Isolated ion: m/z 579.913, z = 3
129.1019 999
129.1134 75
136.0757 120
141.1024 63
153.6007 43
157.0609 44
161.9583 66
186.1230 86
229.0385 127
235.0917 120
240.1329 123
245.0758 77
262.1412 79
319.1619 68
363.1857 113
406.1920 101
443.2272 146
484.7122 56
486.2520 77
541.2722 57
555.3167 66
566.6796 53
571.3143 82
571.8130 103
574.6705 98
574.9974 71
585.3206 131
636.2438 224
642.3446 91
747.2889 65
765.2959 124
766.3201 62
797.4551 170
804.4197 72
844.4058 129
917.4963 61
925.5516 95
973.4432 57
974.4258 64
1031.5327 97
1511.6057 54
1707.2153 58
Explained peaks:
y2 +KD	262.1412
y3 +G	319.1619
y4 +S	406.1920
y6 +DD	636.2438
y7 +E	765.2959
b4	486.2520
b5 +V	585.3206
b6 +G	642.3446
b8 +SD	844.4058
b9 +E	973.4432
y7-H2O	747.2889
Suggested sequence: KIEDVGSDEEDDSGKD
Confidence: 0.99
Not ruled out: nothing close
Monoisotopic mass: 1736.7224 Da; Intensity explained: 25%; Cleavages seen: 9 of 15; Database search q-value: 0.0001; Neutral mass: 1736.717 Da

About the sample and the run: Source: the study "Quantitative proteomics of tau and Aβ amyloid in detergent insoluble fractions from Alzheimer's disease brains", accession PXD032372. The sample under study is from Homo sapiens. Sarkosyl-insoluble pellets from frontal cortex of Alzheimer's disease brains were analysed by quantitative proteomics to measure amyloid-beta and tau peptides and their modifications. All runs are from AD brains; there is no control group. Experimental condition: material: frontal cortex; clinical group: Alzheimer's disease. Digestion enzyme: Lys-N. Instrument: Orbitrap Eclipse (fragmentation by HCD).